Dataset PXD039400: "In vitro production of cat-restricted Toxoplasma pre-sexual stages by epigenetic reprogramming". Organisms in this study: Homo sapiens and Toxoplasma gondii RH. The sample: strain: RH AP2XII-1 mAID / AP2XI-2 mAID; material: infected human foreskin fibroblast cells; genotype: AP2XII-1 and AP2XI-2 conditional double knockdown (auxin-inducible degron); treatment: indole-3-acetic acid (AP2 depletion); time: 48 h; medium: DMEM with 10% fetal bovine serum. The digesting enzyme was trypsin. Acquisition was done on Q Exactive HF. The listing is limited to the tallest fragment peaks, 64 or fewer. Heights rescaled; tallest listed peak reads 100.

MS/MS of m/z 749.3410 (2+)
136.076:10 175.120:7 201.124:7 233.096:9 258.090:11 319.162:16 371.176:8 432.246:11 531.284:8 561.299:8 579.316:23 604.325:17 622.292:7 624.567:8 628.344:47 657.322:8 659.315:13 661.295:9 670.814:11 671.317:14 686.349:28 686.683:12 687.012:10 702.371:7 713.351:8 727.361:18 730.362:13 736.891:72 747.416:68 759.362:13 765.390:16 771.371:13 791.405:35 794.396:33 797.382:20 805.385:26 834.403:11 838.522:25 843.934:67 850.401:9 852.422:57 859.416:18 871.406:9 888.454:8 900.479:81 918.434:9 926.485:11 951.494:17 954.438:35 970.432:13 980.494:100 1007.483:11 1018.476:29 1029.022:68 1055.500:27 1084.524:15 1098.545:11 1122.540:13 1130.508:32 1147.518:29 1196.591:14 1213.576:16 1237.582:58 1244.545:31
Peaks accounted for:
319.162: y3 +N[Deamidated]GK
432.246: y4 +L
579.316: y5 +F
765.390: y6 +W
852.422: y7 +S
951.494: y8 +V
1122.540: y10 +GN
1237.582: y11 +D
834.403: y7-H2O
233.096: a2
Rank 1: MEDGNVSWFLN[Deamidated]GK
Match confidence: 95%
Close rivals: n/a
Calculated monoisotopic mass: 1496.6606 Da; Precursor error: +4.6 ppm; Share of listed intensity explained: 16%; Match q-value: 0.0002; Residues whose order the peaks leave open: M1-E2, G4-N5, N11-K13